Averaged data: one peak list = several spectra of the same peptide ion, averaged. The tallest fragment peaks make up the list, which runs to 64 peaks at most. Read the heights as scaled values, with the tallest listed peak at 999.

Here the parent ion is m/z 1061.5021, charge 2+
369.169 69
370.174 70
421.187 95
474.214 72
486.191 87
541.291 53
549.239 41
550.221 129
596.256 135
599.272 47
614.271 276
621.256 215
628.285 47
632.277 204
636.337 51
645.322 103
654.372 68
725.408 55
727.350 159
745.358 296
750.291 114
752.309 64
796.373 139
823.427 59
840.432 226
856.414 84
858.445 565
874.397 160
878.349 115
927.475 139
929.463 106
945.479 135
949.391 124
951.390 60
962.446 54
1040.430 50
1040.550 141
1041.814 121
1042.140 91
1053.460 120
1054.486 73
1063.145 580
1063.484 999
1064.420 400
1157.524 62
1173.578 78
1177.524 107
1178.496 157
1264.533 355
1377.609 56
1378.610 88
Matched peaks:
mz,ion
421.19,y3
550.22,y4
621.26,y5
750.29,y6
878.35,y7
949.39,y8
1064.42,y9
1177.52,y10
1264.53,y11
1377.61,y12
474.21,b5
632.28,b7
745.36,b8
858.45,b9
945.48,b10
1173.58,b12
369.17,b4-H2O
614.27,b7-H2O
727.35,b8-H2O
840.43,b9-H2O
927.48,b10-H2O
1040.55,b11-H2O
1378.61,y12 M+1
Candidates:
1) ADTVSSALLSIDAQEAEDMR | confident
PTMs: none
Chemical formula: C86H144N24O36S
Matched intensity: 53%
Order not fixed by the main ion series: A1-S5, S6-A7, D18-R20

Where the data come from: Taxon: Zea mays. Peptide fragmentation: CID.